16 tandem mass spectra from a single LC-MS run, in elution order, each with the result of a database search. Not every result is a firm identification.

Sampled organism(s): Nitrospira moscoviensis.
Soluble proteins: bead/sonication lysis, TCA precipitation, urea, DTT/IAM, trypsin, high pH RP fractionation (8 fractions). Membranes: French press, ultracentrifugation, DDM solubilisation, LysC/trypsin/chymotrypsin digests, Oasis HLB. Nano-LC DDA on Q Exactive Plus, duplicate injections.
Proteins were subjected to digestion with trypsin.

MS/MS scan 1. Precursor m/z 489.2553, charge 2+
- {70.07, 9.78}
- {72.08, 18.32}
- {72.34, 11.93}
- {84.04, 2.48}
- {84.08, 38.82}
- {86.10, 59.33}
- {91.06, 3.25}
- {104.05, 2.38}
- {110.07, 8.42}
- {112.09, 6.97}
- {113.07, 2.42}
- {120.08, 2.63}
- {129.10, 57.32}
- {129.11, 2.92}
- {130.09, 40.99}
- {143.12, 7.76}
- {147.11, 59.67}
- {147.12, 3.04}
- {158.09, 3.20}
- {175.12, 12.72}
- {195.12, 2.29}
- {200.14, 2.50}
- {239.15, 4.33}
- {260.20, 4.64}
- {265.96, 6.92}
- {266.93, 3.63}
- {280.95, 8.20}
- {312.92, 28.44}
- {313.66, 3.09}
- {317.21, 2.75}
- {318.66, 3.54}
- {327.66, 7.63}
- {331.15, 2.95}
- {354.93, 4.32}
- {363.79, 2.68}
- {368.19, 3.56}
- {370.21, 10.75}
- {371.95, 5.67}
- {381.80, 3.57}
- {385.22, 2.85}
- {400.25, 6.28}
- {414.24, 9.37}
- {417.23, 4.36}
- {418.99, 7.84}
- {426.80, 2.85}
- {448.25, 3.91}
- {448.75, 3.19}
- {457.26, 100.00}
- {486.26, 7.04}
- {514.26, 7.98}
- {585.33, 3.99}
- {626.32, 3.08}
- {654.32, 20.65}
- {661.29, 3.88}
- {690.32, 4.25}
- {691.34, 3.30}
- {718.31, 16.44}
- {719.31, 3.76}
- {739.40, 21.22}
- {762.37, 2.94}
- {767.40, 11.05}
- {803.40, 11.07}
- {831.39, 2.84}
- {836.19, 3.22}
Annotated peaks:
147.11 y_1
260.20 y_2
317.21 y_3
385.22 b_3
514.26 b_4
661.29 b_5
331.15 b_5++
718.31 b_6
831.39 b_7
129.10 y_1-H2O
130.09 y_1-NH3
400.25 y_4-CH4SO
239.15 b_2-NH3
368.19 b_3-NH3
654.32 b_6-CH4SO
767.40 b_7-CH4SO
486.26 a_4
690.32 a_6
803.40 a_7
457.26 precursor-CH4SO++
72.08 imm V
84.04 imm E-H2O
84.08 imm K-NH3
86.10 imm L/I
104.05 imm M
112.09 imm R-NH3
129.11 imm R
Rank 1: VREEM[Oxidation]GIK (prob. 99%)

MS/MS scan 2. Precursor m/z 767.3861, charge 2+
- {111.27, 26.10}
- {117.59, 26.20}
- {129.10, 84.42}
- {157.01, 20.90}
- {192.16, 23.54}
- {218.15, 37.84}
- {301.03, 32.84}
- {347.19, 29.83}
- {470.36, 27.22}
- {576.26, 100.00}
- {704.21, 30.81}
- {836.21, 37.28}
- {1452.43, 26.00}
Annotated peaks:
218.15 y_2
347.19 y_3
129.10 y_1-H2O
Rank 1: KAETQTEVQTAEAK (prob. 60%)

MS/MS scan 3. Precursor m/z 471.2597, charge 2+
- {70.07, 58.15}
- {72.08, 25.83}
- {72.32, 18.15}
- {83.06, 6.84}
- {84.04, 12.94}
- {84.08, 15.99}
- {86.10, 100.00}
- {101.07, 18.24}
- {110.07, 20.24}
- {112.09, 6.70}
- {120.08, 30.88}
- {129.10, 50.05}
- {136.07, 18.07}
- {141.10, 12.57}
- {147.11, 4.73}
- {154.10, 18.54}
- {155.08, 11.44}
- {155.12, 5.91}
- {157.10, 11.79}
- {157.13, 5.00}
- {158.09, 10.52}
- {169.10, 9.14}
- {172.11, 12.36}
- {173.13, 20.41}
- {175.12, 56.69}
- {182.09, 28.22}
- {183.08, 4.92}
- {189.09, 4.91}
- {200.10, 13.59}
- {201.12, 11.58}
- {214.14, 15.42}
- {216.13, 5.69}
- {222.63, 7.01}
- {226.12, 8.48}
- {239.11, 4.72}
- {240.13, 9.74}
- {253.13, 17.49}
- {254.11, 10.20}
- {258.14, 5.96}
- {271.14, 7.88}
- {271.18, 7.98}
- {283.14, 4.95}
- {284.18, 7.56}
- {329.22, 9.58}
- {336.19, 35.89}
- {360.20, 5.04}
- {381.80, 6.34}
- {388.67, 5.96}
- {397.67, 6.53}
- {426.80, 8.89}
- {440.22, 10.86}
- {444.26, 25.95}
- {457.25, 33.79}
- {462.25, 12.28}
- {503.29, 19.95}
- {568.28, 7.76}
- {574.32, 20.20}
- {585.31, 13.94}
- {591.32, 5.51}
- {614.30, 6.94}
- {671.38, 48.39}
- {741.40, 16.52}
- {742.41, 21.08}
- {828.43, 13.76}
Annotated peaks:
175.12 y_1
503.29 y_4
574.32 y_5
671.38 y_6
336.19 y_6++
742.41 y_7
200.10 b_2
271.14 b_3
158.09 y_1-NH3
271.18 y_2-NH3
182.09 b_2-H2O
183.08 b_2-NH3
253.13 b_3-H2O
254.11 b_3-NH3
101.07 a_1
172.11 a_2
141.10 int. AP-CO
169.10 int. AP
240.13 int. AAP
70.07 imm P
84.04 imm Q-NH3
86.10 imm L/I
112.09 imm R-NH3
Rank 1: QAAPASQLR (prob. 99%)

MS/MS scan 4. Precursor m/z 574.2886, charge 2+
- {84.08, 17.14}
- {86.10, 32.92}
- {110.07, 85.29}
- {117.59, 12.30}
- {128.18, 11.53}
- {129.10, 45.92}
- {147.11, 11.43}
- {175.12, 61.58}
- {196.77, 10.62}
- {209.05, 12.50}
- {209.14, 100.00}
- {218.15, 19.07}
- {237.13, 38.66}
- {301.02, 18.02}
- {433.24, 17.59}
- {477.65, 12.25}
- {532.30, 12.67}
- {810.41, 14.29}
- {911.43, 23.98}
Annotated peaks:
147.11 y_1
218.15 y_2
433.24 y_5
532.30 y_6
237.13 b_2
129.10 y_1-H2O
209.14 a_2
84.08 imm K-NH3
110.07 imm H
Rank 1: HVTYDVGGTAK (prob. 99%)

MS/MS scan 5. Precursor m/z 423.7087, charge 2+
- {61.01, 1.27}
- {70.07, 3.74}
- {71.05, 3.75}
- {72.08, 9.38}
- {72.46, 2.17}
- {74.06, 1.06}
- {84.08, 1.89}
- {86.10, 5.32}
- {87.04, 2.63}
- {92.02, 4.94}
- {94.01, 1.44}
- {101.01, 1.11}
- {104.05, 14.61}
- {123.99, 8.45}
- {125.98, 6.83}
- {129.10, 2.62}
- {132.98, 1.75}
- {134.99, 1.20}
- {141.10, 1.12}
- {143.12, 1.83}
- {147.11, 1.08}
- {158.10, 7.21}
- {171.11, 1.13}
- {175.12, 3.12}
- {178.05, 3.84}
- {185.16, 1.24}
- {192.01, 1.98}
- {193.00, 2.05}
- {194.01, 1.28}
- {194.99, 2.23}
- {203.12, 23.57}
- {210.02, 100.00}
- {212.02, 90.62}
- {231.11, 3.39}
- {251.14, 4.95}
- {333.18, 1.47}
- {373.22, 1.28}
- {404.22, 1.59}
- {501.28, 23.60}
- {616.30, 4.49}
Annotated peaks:
175.12 y_1
333.18 y_3
404.22 y_4
501.28 y_5
251.14 y_5++
616.30 y_6
231.11 b_2
203.12 a_2
70.07 imm P
72.08 imm V
74.06 imm T
104.05 imm M
Rank 1: MVDPATGR (prob. 99%)

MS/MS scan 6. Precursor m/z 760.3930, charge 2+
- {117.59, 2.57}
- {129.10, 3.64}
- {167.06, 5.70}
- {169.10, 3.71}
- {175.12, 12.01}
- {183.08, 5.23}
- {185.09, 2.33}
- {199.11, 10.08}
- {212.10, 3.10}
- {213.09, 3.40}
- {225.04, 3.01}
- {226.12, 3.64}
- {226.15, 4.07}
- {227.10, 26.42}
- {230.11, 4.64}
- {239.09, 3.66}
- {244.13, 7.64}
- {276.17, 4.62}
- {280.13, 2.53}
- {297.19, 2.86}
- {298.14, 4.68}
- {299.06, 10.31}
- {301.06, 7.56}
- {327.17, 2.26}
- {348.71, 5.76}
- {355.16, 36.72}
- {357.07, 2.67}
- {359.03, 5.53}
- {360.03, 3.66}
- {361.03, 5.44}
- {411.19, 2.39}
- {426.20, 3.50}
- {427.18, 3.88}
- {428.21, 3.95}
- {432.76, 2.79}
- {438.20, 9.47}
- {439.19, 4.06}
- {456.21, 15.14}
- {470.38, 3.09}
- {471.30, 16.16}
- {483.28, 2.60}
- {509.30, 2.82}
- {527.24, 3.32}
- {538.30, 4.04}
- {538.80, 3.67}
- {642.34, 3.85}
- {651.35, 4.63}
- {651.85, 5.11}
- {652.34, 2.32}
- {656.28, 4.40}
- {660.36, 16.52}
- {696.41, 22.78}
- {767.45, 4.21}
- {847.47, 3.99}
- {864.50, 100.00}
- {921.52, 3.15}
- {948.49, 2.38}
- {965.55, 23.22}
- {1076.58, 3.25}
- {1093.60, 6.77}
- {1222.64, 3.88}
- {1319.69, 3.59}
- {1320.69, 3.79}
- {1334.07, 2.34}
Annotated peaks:
175.12 y_1
471.30 y_4
696.41 y_6
767.45 y_7
864.50 y_8
432.76 y_8++
965.55 y_9
483.28 y_9++
1093.60 y_10
1222.64 y_11
1319.69 y_12
660.36 y_12++
298.14 b_3
427.18 b_4
656.28 b_6
847.47 y_8-NH3
1076.58 y_10-NH3
538.30 y_10-H2O++
538.80 y_10-NH3++
651.35 y_12-H2O++
651.85 y_12-NH3++
183.08 b_2-H2O
280.13 b_3-H2O
169.10 int. AP
199.11 int. TP
212.10 int. QT-H2O
226.12 int. PQ
227.10 int. PE
230.11 int. QT
297.19 int. PAK
327.17 int. QTP
355.16 int. PEQ
426.20 int. APEQ
456.21 int. PEQT
1320.69 y_12 isotope
Rank 1: [Acetyl]-SAPEQTPAPQPAKR (prob. 99%)

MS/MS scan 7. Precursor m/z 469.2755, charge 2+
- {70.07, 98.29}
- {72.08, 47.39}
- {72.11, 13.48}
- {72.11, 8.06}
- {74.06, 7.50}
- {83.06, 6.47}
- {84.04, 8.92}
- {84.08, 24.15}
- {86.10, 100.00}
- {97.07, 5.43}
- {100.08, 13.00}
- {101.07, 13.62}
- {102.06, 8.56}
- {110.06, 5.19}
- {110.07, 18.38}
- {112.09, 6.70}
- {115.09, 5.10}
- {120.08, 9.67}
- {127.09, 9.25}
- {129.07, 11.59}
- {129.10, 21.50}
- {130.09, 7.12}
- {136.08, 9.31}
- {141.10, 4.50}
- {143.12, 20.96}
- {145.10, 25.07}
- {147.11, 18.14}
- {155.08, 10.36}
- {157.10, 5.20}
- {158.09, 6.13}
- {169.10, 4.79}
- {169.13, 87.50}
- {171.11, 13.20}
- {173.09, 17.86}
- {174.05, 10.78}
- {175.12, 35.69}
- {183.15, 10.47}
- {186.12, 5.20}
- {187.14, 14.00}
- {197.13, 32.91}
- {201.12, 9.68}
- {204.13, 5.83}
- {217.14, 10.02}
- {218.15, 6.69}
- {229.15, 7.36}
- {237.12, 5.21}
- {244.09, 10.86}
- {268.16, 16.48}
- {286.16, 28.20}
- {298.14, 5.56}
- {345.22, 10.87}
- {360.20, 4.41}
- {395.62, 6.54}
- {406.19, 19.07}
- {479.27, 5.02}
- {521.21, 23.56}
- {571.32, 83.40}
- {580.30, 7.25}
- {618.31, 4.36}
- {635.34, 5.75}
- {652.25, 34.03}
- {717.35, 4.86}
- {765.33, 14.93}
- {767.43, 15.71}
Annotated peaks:
175.12 y_1
345.22 y_3
571.32 y_5
286.16 y_5++
767.43 y_7
171.11 b_2
268.16 b_3
158.09 y_1-NH3
143.12 a_2
298.14 int. PEA
70.07 imm P
72.08 imm V
84.04 imm E-H2O
102.06 imm E
112.09 imm R-NH3
Rank 1: VAPVPEAVR (prob. 99%)

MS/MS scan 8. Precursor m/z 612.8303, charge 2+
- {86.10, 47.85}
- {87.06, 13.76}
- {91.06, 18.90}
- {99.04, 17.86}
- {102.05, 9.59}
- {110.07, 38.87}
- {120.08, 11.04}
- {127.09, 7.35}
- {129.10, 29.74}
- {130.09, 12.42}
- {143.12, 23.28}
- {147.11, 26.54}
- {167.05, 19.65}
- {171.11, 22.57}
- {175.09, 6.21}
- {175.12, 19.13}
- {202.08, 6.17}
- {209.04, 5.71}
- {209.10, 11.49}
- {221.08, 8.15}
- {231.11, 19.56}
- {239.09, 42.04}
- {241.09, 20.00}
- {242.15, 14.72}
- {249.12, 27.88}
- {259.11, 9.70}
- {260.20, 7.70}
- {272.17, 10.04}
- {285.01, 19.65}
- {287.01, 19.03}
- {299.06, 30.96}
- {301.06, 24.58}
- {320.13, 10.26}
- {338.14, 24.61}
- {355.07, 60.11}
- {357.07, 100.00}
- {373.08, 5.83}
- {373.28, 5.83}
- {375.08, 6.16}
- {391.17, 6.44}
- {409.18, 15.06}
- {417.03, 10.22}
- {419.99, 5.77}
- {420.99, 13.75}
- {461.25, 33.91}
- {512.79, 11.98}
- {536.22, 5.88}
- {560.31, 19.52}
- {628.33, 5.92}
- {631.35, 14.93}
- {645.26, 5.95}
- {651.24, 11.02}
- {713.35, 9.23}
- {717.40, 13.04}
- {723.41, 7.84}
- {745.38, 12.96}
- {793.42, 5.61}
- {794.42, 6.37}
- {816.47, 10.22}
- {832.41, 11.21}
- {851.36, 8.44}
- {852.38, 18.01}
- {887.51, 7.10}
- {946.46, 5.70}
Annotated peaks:
147.11 y_1
260.20 y_2
373.28 y_3
717.40 y_7
816.47 y_8
887.51 y_9
512.79 y_10++
338.14 b_3
409.18 b_4
852.38 b_9
129.10 y_1-H2O
130.09 y_1-NH3
320.13 b_3-H2O
391.17 b_4-H2O
102.05 a_1
86.10 imm L/I
110.07 imm H
Rank 1: EAHAVSGAELIK (prob. 99%)

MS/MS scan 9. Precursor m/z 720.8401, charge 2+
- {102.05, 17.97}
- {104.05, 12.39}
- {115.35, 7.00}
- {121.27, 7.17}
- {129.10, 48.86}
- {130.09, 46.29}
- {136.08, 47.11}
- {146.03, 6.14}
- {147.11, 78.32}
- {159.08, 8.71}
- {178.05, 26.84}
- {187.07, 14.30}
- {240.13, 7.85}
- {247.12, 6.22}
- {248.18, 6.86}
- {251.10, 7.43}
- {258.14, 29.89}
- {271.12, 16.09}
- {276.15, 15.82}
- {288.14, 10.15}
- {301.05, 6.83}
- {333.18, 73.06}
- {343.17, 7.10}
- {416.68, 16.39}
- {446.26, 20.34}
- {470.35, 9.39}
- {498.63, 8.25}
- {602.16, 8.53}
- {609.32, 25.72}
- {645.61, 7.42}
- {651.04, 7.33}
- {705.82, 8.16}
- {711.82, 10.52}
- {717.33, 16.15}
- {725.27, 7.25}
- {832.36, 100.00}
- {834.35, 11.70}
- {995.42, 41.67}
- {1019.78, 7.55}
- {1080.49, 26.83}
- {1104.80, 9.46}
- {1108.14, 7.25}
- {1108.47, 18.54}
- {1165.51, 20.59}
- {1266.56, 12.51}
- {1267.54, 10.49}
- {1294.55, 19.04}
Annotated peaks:
147.11 y_1
276.15 y_2
333.18 y_3
446.26 y_4
609.32 y_5
288.14 b_2
717.33 b_6
832.36 b_7
416.68 b_7++
995.42 b_8
129.10 y_1-H2O
130.09 y_1-NH3
258.14 y_2-H2O
271.12 b_2-NH3
159.08 int. GE-CO
187.07 int. GE
102.05 imm E
104.05 imm M
136.08 imm Y
Rank 1: MRQTAEDYLGEK (prob. 99%)

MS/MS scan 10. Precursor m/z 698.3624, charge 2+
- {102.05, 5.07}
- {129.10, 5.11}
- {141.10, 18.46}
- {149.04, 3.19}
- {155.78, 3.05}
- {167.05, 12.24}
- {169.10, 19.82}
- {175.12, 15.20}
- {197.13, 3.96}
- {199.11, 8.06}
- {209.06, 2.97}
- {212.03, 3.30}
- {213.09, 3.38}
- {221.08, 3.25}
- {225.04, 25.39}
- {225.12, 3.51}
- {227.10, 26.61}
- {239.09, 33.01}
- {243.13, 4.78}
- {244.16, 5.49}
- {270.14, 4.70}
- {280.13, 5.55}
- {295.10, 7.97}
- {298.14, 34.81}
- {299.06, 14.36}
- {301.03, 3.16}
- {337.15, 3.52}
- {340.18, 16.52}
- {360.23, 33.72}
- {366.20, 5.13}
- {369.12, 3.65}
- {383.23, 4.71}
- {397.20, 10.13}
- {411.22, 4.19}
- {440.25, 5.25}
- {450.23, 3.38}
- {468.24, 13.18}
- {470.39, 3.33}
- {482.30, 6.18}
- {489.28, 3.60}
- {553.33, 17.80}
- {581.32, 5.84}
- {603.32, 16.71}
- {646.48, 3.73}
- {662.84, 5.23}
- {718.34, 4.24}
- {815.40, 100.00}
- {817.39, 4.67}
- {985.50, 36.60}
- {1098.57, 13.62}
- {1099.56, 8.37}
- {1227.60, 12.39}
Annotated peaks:
175.12 y_1
360.23 y_3
603.32 y_5
718.34 y_6
815.40 y_7
985.50 y_9
1098.57 y_10
662.84 y_12++
169.10 b_2
298.14 b_3
411.22 b_4
468.24 b_5
581.32 b_6
280.13 b_3-H2O
450.23 b_5-H2O
141.10 a_2
270.14 a_3
383.23 a_4
440.25 a_5
553.33 a_6
199.11 int. PE-CO
213.09 int. PD
225.12 int. EL-H2O
227.10 int. PE
243.13 int. EL
340.18 int. PEL
397.20 int. PELG
102.05 imm E
Rank 1: APELGIPDQDGKR (prob. 99%)

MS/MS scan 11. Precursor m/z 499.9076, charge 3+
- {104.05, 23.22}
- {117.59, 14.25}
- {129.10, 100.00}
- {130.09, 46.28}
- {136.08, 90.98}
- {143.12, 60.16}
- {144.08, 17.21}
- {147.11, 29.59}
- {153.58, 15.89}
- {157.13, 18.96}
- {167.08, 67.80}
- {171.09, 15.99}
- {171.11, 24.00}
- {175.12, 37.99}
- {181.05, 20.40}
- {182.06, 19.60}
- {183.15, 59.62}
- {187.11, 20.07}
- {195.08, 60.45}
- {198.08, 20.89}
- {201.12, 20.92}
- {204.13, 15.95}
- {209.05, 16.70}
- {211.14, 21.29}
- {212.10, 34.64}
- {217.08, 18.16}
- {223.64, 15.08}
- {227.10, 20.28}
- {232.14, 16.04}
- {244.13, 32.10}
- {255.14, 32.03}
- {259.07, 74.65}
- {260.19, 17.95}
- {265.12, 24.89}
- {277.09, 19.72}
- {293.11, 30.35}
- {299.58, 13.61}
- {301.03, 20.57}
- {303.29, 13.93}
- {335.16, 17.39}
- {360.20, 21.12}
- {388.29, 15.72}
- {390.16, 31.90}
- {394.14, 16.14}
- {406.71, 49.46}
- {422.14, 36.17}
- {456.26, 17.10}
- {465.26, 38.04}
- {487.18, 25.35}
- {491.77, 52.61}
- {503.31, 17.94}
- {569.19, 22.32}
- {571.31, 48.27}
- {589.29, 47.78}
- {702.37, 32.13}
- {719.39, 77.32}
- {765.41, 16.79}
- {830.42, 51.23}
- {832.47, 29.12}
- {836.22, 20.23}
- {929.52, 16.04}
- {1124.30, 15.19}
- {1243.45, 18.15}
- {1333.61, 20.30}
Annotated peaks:
147.11 y_1
260.19 y_2
388.29 y_3
503.31 y_4
719.39 y_6
360.20 y_6++
832.47 y_7
929.52 y_8
465.26 y_8++
277.09 b_2
569.19 b_4
129.10 y_1-H2O
130.09 y_1-NH3
456.26 y_8-H2O++
259.07 b_2-H2O
422.14 b_3-H2O
1333.61 b_11-H2O
390.16 int. YEP
104.05 imm M
136.08 imm Y
Rank 1: EM[Oxidation]YEPISEDKLK (prob. 99%)

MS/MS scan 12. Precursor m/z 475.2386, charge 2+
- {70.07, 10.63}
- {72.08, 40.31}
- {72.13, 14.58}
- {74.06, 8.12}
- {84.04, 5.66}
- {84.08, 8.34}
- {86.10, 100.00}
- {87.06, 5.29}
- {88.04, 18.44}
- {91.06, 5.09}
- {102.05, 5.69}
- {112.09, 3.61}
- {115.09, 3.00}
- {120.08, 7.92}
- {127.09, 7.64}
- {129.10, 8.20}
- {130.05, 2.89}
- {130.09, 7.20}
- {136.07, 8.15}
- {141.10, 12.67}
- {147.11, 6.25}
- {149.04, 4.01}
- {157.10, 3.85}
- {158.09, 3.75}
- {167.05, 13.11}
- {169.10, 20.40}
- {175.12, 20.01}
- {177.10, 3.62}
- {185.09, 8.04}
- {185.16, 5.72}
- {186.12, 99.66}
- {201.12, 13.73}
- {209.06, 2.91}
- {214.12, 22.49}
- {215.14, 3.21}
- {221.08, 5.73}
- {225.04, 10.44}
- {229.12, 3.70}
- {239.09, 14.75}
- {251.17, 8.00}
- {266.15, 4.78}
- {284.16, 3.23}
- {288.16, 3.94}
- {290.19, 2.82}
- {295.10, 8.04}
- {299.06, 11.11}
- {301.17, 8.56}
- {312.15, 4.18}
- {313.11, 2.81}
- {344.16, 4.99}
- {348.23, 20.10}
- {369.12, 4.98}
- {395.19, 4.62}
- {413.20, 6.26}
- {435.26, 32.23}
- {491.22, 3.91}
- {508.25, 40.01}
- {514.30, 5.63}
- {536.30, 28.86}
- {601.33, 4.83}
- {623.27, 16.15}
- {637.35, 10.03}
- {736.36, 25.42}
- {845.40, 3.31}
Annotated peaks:
175.12 y_1
508.25 y_4
623.27 y_5
736.36 y_6
214.12 b_2
158.09 y_1-NH3
344.16 y_3-NH3
491.22 y_4-NH3
87.06 a_1
186.12 a_2
201.12 int. ID-CO
229.12 int. ID
72.08 imm V
84.04 imm E-H2O
86.10 imm L/I
88.04 imm D
102.05 imm E
112.09 imm R-NH3
120.08 imm F
Rank 1: NVIDFGER (prob. 95%)

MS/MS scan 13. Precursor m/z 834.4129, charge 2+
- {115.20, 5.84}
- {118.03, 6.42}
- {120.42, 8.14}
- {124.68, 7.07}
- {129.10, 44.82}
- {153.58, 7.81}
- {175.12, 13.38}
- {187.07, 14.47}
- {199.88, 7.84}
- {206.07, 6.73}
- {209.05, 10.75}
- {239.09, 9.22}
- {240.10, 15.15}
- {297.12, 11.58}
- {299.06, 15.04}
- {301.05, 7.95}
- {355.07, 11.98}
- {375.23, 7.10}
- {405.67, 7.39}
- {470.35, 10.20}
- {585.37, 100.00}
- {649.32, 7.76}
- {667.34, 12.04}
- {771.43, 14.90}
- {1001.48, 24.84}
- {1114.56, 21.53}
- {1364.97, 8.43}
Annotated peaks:
175.12 y_1
375.23 y_3
585.37 y_5
771.43 y_7
1001.48 y_9
1114.56 y_10
240.10 b_2
297.12 b_3
667.34 b_6
649.32 b_6-H2O
187.07 int. GE
Rank 1: [Gln->pyro-Glu]-QQGEKIDDADPLSLR (prob. 99%)

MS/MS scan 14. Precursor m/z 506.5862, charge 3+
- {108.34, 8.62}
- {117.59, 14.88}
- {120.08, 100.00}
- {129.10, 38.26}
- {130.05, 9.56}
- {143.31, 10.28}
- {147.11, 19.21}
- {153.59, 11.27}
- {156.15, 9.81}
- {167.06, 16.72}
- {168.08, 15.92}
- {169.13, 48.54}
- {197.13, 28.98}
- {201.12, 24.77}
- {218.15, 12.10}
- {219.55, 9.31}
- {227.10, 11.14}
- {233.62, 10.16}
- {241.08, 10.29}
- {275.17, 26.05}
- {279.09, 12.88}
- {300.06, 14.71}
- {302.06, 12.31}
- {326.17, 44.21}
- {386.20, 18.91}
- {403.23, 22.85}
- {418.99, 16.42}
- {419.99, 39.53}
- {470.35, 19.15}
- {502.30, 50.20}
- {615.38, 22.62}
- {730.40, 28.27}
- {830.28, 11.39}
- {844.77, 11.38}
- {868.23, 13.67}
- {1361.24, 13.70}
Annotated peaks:
147.11 y_1
218.15 y_2
275.17 y_3
403.23 y_4
502.30 y_5
615.38 y_6
730.40 y_7
129.10 y_1-H2O
201.12 y_2-NH3
386.20 y_4-NH3
169.13 int. PV-CO
197.13 int. PV
227.10 int. EP
326.17 int. EPV
120.08 imm F
Rank 1: EGEPVEFDIVQGAK (prob. 99%)

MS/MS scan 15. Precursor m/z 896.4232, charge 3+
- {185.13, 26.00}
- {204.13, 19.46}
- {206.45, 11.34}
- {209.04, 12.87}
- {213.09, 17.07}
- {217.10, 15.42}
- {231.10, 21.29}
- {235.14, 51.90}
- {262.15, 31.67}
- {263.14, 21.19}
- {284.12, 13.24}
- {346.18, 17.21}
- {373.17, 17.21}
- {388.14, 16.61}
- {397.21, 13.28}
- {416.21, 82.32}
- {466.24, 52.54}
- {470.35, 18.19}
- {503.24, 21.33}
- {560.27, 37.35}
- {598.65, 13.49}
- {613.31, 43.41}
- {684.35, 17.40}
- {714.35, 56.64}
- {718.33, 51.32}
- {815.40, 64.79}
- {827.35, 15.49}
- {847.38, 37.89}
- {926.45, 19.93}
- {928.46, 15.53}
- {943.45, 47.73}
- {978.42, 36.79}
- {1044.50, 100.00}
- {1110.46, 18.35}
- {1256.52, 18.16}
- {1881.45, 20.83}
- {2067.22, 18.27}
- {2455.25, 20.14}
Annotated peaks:
262.15 y_2
466.24 y_4
613.31 y_5
714.35 y_6
815.40 y_7
943.45 y_8
1044.50 y_9
185.13 b_2
926.45 y_8-NH3
397.21 b_4-H2O
213.09 int. TE-H2O
231.10 int. TE
373.17 int. ATEA
Rank 1: IATEAEFFSFGTNDLTQTTFGFSR (prob. 90%)

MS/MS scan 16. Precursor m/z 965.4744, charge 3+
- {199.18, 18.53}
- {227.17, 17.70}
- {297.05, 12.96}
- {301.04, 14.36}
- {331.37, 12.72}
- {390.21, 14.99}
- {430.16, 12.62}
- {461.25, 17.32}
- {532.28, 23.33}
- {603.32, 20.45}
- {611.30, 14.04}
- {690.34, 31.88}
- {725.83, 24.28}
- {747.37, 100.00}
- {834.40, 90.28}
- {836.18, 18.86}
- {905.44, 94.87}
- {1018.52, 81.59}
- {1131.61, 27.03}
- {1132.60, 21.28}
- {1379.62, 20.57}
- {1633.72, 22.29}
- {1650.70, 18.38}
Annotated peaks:
390.21 y_3
461.25 y_4
532.28 y_5
603.32 y_6
690.34 y_7
747.37 y_8
834.40 y_9
905.44 y_10
1018.52 y_11
1131.61 y_12
1379.62 b_13
1650.70 b_16
1633.72 b_16-NH3
199.18 int. LL-CO
227.17 int. LL
Rank 1: YMGGLLTAENVDDAEAIIIASGSAAAQSR (prob. 90%)